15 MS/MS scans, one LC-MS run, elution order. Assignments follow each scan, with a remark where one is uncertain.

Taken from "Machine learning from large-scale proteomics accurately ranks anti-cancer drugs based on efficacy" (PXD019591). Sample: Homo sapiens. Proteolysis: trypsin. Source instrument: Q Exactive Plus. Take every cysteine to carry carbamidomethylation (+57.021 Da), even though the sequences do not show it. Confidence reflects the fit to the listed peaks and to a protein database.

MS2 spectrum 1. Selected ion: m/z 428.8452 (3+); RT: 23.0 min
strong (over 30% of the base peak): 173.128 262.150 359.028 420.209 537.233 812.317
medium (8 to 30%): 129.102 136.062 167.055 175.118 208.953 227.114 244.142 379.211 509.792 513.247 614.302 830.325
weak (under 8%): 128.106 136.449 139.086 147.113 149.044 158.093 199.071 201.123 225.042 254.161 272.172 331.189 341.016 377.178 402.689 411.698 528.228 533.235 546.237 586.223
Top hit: ISRPGDS[Phospho]DDSR
Confidence in the match: very high
Annotated peaks:
158.093 → y1-NH3
173.128 → a2
175.118 → y1
201.123 → b2
244.142 → y2-H2O
254.161 → int. RP
262.150 → y2
377.178 → y3
537.233 → y10-H3PO4 2+
586.223 → y10 2+
830.325 → y8-H3PO4

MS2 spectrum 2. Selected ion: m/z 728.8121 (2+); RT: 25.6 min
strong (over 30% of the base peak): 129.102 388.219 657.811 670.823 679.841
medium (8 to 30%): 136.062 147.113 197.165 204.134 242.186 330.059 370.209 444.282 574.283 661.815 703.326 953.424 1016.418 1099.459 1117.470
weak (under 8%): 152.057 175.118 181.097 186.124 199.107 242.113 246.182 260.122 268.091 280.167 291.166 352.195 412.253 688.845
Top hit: KLTS[Phospho]DEEGEPSGK
Confidence in the match: high
Competing matches: KLT[Phospho]SDEEGEPSGK (very low)
These differ only in where the modification sits.
Annotated peaks (first sequence):
129.102 → y1-H2O
147.113 → y1
186.124 → y2-H2O
204.134 → y2
242.113 → int. PSG
242.186 → b2
291.166 → y3
370.209 → y4-H2O
388.219 → y4
412.253 → b4-H3PO4
574.283 → y6
703.326 → y7
1016.418 → y10-H3PO4
1117.470 → y11-H3PO4

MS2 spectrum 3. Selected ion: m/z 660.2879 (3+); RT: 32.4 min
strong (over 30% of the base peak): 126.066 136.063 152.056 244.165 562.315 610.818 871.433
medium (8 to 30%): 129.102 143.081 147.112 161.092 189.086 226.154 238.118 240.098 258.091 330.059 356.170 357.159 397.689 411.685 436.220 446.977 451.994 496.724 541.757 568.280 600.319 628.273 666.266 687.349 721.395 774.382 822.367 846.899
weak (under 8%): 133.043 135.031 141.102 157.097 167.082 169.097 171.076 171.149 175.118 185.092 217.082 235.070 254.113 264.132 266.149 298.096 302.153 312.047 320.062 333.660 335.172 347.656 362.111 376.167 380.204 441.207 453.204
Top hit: STS[Phospho]GPRPGCQPSSPCVPK
Confidence in the match: high
Annotated peaks:
129.102 → y1-H2O
133.043 → imm. C(cam)
147.112 → y1
161.092 → a2
171.076 → b2-H2O
189.086 → b2
226.154 → y2-H2O
244.165 → y2
335.172 → y6-H2O 2+
357.159 → int. PCV
436.220 → y8 2+
568.280 → b6-H3PO4
600.319 → y5
628.273 → int. PSSPCV
687.349 → y6
774.382 → y7
846.899 → y16-H3PO4 2+
871.433 → y8

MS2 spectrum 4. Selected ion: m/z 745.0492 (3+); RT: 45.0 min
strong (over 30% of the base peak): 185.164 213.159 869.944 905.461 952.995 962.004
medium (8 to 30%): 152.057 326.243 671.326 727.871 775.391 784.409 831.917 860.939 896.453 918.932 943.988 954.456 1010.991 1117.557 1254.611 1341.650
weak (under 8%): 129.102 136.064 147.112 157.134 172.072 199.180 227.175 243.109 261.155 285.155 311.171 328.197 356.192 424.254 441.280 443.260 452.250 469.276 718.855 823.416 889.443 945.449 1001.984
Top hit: VILAGNLLSHSTQSRDS[Phospho]INK
Confidence in the match: low
Competing matches: VILAGNLLSHSTQS[Phospho]RDSINK (very low); VILAGNLLSHS[Phospho]TQSRDSINK (very low); VILAGNLLSHST[Phospho]QSRDSINK (very low)
These differ only in where the modification sits.
Annotated peaks (first sequence):
129.102 → y1-H2O
147.112 → y1
172.072 → int. GN
185.164 → a2
199.180 → int. IL-CO
213.159 → b2
227.175 → int. IL
243.109 → int. AGN
261.155 → y2
285.155 → int. GNL
326.243 → b3
356.192 → int. LAGN
443.260 → y4-H3PO4
671.326 → y12-H3PO4 2+
727.871 → y13-H3PO4 2+
784.409 → y14-H3PO4 2+
869.944 → y16-H3PO4 2+
905.461 → y17-H3PO4 2+
918.932 → y16 2+
945.449 → y17-H2O 2+
954.456 → y17 2+
962.004 → y18-H3PO4 2+
1001.984 → y18-H2O 2+
1010.991 → y18 2+
1117.557 → y10-H3PO4
1254.611 → y11-H3PO4
1341.650 → y12-H3PO4

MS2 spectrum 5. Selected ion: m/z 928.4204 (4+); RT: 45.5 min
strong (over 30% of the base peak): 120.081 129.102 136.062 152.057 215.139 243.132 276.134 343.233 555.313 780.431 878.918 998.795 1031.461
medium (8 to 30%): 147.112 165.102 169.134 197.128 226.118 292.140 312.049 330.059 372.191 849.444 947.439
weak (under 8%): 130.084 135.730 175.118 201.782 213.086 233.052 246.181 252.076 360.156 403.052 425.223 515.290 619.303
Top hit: ELFQTPGHTEESMTDDKITEVSCKS[Phospho]PQPDPVK
Confidence in the match: moderate
Annotated peaks:
120.081 → imm. F
129.102 → y1-H2O
130.084 → y1-NH3
147.112 → y1
169.134 → int. PV-CO
197.128 → int. PV
213.086 → int. PD
215.139 → a2
226.118 → int. PQ
243.132 → b2
246.181 → y2
276.134 → int. FQ
292.140 → int. PGH
343.233 → y3
372.191 → b3-H2O
425.223 → y8-H3PO4 2+
555.313 → y5
619.303 → b5
780.431 → y7
849.444 → y8-H3PO4
947.439 → y8
1031.461 → y27 3+

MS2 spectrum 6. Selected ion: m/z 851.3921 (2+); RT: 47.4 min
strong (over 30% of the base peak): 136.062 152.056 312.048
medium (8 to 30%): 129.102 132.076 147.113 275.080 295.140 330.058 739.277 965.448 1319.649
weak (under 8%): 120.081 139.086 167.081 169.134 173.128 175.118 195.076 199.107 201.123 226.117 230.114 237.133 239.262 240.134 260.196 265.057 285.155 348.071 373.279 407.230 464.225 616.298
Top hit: KSS[Phospho]PQSTDTAMDLLK
Confidence in the match: moderate
Competing matches: KS[Phospho]SPQSTDTAMDLLK (very low)
These differ only in where the modification sits.
Annotated peaks (first sequence):
129.102 → y1-H2O
147.113 → y1
199.107 → b2-NH3
260.196 → y2
285.155 → b3-H3PO4
373.279 → y3
1319.649 → y12

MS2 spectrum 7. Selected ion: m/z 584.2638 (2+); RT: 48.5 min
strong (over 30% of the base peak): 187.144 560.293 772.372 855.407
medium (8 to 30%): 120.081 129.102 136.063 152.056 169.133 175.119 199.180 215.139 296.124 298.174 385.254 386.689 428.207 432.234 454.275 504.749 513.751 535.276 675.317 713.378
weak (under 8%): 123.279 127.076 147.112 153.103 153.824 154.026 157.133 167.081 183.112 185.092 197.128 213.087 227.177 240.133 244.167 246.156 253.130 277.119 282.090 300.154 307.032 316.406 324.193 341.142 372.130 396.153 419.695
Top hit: TLT[Phospho]PDQWAR
Confidence in the match: very high
Annotated peaks:
175.119 → y1
185.092 → int. PD-CO
187.144 → a2
197.128 → b2-H2O
213.087 → int. PD
215.139 → b2
246.156 → y2
298.174 → b3-H3PO4
386.689 → y6 2+
396.153 → b3
428.207 → y7-H3PO4 2+
432.234 → y3
535.276 → precursor-H3PO4 2+
560.293 → y4
675.317 → y5
772.372 → y6
855.407 → y7-H3PO4

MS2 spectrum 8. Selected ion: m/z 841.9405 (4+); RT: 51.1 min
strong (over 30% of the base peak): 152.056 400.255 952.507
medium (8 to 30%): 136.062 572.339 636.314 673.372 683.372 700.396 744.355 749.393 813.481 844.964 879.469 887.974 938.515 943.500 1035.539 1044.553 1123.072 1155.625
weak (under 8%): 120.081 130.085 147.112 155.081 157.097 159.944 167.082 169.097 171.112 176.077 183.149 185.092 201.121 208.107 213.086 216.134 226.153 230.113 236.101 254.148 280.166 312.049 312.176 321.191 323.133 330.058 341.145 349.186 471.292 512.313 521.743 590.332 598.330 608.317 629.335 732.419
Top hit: LGGEAAHLPHLRPLPESQPSSS[Phospho]PLLQTAPGVK
Confidence in the match: moderate
Competing matches: LGGEAAHLPHLRPLPESQPSS[Phospho]SPLLQTAPGVK (very low)
These differ only in where the modification sits.
Annotated peaks (first sequence):
130.085 → y1-NH3
147.112 → y1
155.081 → int. PG
157.097 → int. GV
167.082 → int. PS-H2O
169.097 → int. AP
171.112 → b2
185.092 → int. PS
230.113 → int. QT
254.148 → int. PGV
400.255 → y4
471.292 → y5
512.313 → y10 2+
572.339 → y6
608.317 → a7
636.314 → b7
683.372 → y7-NH3
700.396 → y7
749.393 → b8
813.481 → y8
844.964 → b16 2+
879.469 → b17-H2O 2+
943.500 → b18-H2O 2+
952.507 → b18 2+
1035.539 → b20-H2O 2+
1044.553 → b20 2+

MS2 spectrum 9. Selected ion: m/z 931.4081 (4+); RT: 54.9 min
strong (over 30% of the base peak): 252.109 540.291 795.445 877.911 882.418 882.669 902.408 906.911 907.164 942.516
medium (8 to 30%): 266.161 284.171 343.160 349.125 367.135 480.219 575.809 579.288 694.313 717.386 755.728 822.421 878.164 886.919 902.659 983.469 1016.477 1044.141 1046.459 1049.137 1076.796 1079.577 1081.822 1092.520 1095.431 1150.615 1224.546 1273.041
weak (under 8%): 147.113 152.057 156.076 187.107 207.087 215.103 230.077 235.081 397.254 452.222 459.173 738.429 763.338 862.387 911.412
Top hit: HNDIVDS[Phospho]DS[Phospho]DAEDRGTLSAELTAAHFGGGGGLLHK
Confidence in the match: very low
Competing matches: HNDIVDS[Phospho]DSDAEDRGTLS[Phospho]AELTAAHFGGGGGLLHK (very low); HNDIVDSDS[Phospho]DAEDRGTLS[Phospho]AELTAAHFGGGGGLLHK (very low); HNDIVDS[Phospho]DSDAEDRGT[Phospho]LSAELTAAHFGGGGGLLHK (very low)
These differ only in where the modification sits.
Annotated peaks (first sequence):
147.113 → y1
187.107 → int. VD-CO
215.103 → int. VD
230.077 → int. ND
235.081 → b2-NH3
252.109 → b2
266.161 → y2-H2O
284.171 → y2
343.160 → int. NDI
349.125 → b3-H2O
367.135 → b3
397.254 → y3
452.222 → a4
480.219 → b4
540.291 → y11 2+
575.809 → y12 2+
579.288 → b5
694.313 → b6
717.386 → y22 3+
738.429 → y8
755.728 → y23 3+
763.338 → b7-H3PO4
795.445 → y9
822.421 → y25 3+
906.911 → precursor-H3PO4 4+
907.164 → precursor-H3PO4 4+ isotope
942.516 → y10
1079.577 → y11
1095.431 → b20-H3PO4 2+
1150.615 → y12

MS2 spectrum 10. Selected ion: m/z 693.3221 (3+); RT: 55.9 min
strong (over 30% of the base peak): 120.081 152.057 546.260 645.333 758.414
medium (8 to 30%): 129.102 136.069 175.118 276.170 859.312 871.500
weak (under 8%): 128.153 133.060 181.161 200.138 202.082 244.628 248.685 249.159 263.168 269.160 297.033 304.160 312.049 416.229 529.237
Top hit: KFS[Phospho]AACNFSNILVNQER
Confidence in the match: high
Competing matches: KFSAACNFS[Phospho]NILVNQER (very low)
These differ only in where the modification sits.
Annotated peaks (first sequence):
120.081 → imm. F
175.118 → y1
202.082 → int. SN
276.170 → b2
304.160 → y2
416.229 → b4-H3PO4
529.237 → y4-NH3
546.260 → y4
645.333 → y5
758.414 → y6
859.312 → b7
871.500 → y7

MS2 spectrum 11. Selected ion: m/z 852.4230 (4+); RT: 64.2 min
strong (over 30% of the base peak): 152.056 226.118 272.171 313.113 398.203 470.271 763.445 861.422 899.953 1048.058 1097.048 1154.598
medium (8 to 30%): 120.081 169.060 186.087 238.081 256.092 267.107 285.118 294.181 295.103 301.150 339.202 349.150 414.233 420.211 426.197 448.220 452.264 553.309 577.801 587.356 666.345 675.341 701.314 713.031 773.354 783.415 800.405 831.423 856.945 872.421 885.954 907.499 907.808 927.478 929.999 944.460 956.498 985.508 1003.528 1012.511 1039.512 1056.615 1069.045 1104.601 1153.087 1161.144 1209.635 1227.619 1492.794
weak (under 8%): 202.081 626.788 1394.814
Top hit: QGSGLFSNVLISGHGPGAHPQLPLT[Phospho]PLT[Phospho]PTPR
Confidence in the match: high
Annotated peaks:
120.081 → imm. F
169.060 → b2-NH3
186.087 → b2
202.081 → int. SN
226.118 → int. PQ
256.092 → b3-NH3
272.171 → y2
295.103 → int. LT[Phospho]
301.150 → int. SNV
313.113 → b4-NH3
339.202 → int. PQL
349.150 → int. FSN
414.233 → int. SNVL
426.197 → b5-NH3
448.220 → int. FSNV
452.264 → y4-H2O
470.271 → y4
553.309 → y5-H3PO4
577.801 → y10-H3PO4 2+
626.788 → y10 2+
763.445 → y7-H3PO4
773.354 → b8-H2O
831.423 → b18-H2O 2+
861.422 → y7
872.421 → b9-H2O
944.460 → y8-H3PO4
956.498 → y18-H3PO4 2+
985.508 → b10-H2O
1003.528 → b10
1012.511 → b21-H2O 2+
1069.045 → b22-H2O 2+
1097.048 → y21-H3PO4 2+
1154.598 → y10-H3PO4
1492.794 → y13-H3PO4

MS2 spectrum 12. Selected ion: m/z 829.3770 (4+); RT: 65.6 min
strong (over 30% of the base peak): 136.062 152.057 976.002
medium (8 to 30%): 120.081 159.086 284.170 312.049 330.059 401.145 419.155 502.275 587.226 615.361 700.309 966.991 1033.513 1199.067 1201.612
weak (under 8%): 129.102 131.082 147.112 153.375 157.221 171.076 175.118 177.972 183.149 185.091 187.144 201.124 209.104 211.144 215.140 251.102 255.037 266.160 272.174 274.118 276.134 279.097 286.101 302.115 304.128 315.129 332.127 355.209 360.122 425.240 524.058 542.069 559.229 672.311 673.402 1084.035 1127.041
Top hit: SS[Phospho]FDWLTGSSTDPLVDHTSPSSDSLLFAHK
Confidence in the match: low
Competing matches: S[Phospho]SFDWLTGSSTDPLVDHTSPSSDSLLFAHK (very low)
These differ only in where the modification sits.
Annotated peaks (first sequence):
120.081 → imm. F
129.102 → y1-H2O
147.112 → y1
183.149 → int. PL-CO
185.091 → int. SP
187.144 → int. LT-CO
201.124 → int. SL
209.104 → int. AH
211.144 → int. PL
215.140 → int. LT
255.037 → b2
266.160 → y2-H2O
274.118 → int. DW-CO
284.170 → y2
302.115 → int. DW
304.128 → b3-H3PO4
355.209 → y3
419.155 → b4-H3PO4
425.240 → int. DPLV
502.275 → y4
615.361 → y5
966.991 → y18-H2O 2+
976.002 → y18 2+
1033.513 → y19 2+
1084.035 → y20 2+
1201.612 → y11

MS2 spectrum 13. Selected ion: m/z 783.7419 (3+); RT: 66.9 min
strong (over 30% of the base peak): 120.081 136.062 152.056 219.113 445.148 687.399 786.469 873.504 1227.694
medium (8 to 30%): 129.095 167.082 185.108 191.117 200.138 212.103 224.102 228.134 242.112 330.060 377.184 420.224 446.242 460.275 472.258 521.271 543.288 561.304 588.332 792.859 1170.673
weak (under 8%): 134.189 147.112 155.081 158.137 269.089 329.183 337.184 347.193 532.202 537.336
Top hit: FAASALPS[Phospho]PTVGPSLSVVQLEAK
Confidence in the match: high
Competing matches: FAASALPSPT[Phospho]VGPSLSVVQLEAK (very low)
These differ only in where the modification sits.
Annotated peaks (first sequence):
120.081 → imm. F
147.112 → y1
155.081 → int. GP
191.117 → a2
200.138 → y2-H2O
219.113 → b2
224.102 → int. GPS-H2O
228.134 → int. VQ
242.112 → int. GPS
329.183 → y3-H2O
347.193 → y3
377.184 → b4
460.275 → y4
543.288 → b6-H2O
561.304 → b6
588.332 → y5
687.399 → y6
786.469 → y7
873.504 → y8
1170.673 → y11
1227.694 → y12

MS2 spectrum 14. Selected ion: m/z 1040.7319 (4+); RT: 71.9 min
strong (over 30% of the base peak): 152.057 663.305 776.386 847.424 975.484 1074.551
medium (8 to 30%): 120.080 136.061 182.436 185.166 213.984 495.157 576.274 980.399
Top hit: AASEQQADTSGGDS[Phospho]PKDESKPPFSYAQLIVQAISSAQDR
Confidence in the match: very low
Competing matches: AASEQQADTSGGDSPKDES[Phospho]KPPFSYAQLIVQAISSAQDR (very low); AASEQQADTS[Phospho]GGDSPKDESKPPFSYAQLIVQAISSAQDR (very low); AASEQQADTSGGDSPKDESKPPFS[Phospho]YAQLIVQAISSAQDR (very low)
These differ only in where the modification sits.
Annotated peaks (first sequence):
120.080 → imm. F
576.274 → y5
663.305 → y6
776.386 → y7
847.424 → y8
975.484 → y9
1074.551 → y10

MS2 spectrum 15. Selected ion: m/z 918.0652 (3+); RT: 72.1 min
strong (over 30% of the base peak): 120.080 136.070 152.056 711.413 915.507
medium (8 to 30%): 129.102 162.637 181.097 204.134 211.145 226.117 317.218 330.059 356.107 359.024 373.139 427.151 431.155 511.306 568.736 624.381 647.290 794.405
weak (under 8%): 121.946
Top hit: MS[Phospho]FGEIEEDAYQEDLGFSLGHLGK
Confidence in the match: high
Competing matches: MSFGEIEEDAY[Phospho]QEDLGFSLGHLGK (very low)
These differ only in where the modification sits.
Annotated peaks (first sequence):
120.080 → imm. F
129.102 → y1-H2O
204.134 → y2
317.218 → y3
511.306 → y5
624.381 → y6
647.290 → b6-H3PO4
711.413 → y7
915.507 → y9